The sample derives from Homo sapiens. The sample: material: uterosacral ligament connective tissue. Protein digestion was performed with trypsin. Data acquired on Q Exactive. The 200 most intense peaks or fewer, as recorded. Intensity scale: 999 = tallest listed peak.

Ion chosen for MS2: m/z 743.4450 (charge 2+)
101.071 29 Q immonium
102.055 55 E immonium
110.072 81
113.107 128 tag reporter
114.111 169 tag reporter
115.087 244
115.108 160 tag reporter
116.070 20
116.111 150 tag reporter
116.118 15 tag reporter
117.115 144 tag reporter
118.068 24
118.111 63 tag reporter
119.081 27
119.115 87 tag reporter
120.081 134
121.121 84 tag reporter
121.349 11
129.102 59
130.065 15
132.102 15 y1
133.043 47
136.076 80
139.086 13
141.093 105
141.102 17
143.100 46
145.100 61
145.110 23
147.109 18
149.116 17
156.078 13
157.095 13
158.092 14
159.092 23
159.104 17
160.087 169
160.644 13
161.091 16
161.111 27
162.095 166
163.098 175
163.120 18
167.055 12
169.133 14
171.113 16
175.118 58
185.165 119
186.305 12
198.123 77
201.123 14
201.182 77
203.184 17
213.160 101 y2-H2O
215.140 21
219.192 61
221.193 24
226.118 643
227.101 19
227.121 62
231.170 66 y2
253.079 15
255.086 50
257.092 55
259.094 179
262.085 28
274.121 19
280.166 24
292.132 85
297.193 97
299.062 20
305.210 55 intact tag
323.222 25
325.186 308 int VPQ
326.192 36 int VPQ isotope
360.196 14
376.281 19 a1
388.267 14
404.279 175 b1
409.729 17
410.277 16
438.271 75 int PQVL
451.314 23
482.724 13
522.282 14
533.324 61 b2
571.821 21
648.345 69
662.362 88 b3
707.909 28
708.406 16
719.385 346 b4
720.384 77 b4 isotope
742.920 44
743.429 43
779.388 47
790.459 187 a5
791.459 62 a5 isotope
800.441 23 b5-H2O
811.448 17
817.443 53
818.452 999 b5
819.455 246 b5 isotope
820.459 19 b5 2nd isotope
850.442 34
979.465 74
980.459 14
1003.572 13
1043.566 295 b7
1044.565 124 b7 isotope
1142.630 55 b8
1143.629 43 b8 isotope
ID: [iTRAQ8plex]-VEEGVPQVLVL
Match confidence: confident
PTMs: an iTRAQ 8-plex tag on the N-terminus; Formula: C61[13C]7H116N15[15N]O20; Theoretical neutral mass: 1484.8757 Da; Precursor mass error: -0.2 ppm; Matched intensity: 52%; Protein: Collagen alpha-3(VI) chain (COL6A3, P12111); Position in protein: 342-352; Protein's organism: Homo sapiens; Residues whose order the peaks leave open: P6-Q7